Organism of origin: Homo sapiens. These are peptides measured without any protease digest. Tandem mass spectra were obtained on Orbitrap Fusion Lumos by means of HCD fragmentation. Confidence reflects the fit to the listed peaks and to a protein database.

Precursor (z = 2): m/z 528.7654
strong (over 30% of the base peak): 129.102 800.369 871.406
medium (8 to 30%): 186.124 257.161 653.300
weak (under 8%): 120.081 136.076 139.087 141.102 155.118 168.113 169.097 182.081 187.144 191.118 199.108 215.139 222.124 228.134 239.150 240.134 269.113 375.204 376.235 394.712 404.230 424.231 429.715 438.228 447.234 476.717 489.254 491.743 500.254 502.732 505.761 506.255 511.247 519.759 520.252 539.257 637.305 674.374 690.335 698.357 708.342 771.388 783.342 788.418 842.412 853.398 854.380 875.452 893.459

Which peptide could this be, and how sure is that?
GKAFNRNSY (prob. 99%)

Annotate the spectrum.
182.081 is y1, 269.113 is y2, 539.257 is y4, 653.300 is y5, 800.369 is y6, 871.406 is y7, 500.254 is y8++, 186.124 is b2, 257.161 is b3, 404.230 is b4, 674.374 is b6, 788.418 is b7, 394.712 is b7++, 875.452 is b8, 438.228 is b8++, 783.342 is y6-NH3, 853.398 is y7-H2O, 854.380 is y7-NH3, 491.743 is y8-NH3++, 168.113 is b2-H2O, 169.097 is b2-NH3, 239.150 is b3-H2O, 240.134 is b3-NH3, 771.388 is b7-NH3, 429.715 is b8-NH3++, 376.235 is a4, 519.759 is precursor-H2O++, 520.252 is precursor-NH3++, 489.254 is int(AFNR), 120.081 is imm F, 136.076 is imm Y

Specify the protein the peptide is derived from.
Zinc finger protein with KRAB and SCAN domains 1 (ZKSCAN1, P17029), residues 495 to 503.

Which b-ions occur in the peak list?
b2, b3, b4, b6, b7 and b8.